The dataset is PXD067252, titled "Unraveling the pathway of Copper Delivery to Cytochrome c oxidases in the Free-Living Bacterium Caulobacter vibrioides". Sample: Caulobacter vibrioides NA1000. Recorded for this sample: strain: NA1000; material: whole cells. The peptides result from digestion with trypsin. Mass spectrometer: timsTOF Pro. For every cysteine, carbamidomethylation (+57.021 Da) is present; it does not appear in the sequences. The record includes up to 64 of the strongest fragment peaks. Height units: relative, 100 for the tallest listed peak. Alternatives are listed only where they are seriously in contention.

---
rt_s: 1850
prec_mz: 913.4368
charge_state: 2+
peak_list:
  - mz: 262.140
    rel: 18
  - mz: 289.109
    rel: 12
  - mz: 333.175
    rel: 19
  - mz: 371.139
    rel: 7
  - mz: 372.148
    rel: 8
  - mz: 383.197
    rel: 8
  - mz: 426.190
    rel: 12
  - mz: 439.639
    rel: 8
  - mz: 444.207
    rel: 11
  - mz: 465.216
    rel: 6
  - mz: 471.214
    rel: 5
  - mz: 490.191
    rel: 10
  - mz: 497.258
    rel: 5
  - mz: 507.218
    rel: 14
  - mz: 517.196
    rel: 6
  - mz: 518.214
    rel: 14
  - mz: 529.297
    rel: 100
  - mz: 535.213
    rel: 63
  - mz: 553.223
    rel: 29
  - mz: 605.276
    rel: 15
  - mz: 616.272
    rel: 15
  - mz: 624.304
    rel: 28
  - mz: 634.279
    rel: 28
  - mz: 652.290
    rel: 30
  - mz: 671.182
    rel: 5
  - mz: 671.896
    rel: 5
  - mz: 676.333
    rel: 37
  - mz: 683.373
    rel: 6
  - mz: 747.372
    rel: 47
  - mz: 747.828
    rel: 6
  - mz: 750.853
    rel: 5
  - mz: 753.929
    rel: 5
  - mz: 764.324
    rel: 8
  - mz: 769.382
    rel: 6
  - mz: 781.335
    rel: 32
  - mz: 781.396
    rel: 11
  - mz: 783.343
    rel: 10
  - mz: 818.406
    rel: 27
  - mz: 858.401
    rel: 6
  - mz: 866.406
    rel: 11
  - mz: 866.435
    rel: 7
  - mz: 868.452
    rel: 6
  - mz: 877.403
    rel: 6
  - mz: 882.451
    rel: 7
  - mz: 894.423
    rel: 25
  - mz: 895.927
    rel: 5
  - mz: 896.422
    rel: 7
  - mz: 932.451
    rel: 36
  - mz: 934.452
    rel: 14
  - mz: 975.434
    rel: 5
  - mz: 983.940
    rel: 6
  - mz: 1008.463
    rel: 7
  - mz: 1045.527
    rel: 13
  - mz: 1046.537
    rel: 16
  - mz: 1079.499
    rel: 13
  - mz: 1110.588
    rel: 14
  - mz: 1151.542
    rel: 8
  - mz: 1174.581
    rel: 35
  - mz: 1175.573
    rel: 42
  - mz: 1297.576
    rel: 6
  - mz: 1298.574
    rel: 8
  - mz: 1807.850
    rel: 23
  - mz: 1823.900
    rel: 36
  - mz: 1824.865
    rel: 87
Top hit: GGSSTYVEINAAM(+15.99)PVADK
Estimated confidence: very high
Chemical formula: C77H124N20O29S | Calculated mass: 1824.8564 Da | Mass error: +1.5 ppm | Explained intensity: 55% | Backbone bonds with an ion: 11 of 17 | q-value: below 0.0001 | From protein: Porin (CCNA_02741, A0A0H3CBE4) | Taxon: Caulobacter vibrioides | Neutral mass: 1824.859 Da
Peaks accounted for: {"y2": 262.140, "y3": 333.175, "y5": 529.297, "y6": 676.333, "y7": 747.372, "y8": 818.406, "y9": 932.451, "y10": 1045.527, "y11": 1174.581, "y14 2+": 769.382, "b4": 289.109, "b6": 553.223, "b7": 652.290, "b8": 781.335, "b9": 894.423, "b10": 1008.463, "b11": 1079.499, "b13": 1297.576, "y7-CH4SO": 683.373, "y9-CH4SO": 868.452, "b5-H2O": 372.148, "b6-H2O": 535.213, "b7-H2O": 634.279, "y10 isotope": 1046.537, "b13 isotope": 1298.574}